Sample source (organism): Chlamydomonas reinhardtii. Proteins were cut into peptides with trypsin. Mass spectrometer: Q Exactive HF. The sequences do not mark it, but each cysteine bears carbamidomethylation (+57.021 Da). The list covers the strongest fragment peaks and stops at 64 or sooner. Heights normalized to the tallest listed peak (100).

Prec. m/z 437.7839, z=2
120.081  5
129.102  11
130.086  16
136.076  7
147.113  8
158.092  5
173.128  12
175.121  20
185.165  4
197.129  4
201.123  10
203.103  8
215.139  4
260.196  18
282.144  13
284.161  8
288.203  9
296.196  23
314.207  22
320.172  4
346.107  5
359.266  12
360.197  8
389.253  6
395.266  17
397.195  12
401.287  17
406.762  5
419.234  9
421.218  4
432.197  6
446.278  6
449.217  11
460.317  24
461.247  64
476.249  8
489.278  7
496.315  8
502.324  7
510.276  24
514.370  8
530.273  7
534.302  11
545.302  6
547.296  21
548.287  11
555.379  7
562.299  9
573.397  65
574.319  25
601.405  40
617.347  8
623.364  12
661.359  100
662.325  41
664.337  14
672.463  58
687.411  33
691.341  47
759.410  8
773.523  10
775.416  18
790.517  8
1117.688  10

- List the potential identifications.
  TTVLTVIK (99%)

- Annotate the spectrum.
  129.102 (y1-18), 130.086 (y1-17), 147.113 (y1), 203.103 (b2), 260.196 (y2), 284.161 (b3-18), 296.196 (TVL-18 internal), 314.207 (TVL internal), 359.266 (y3), 460.317 (y4), 555.379 (y5-18), 573.397 (y5), 672.463 (y6), 773.523 (y7)

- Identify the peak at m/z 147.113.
  What appears at m/z 147.113 is y1, namely the last residue (K), charge 1+.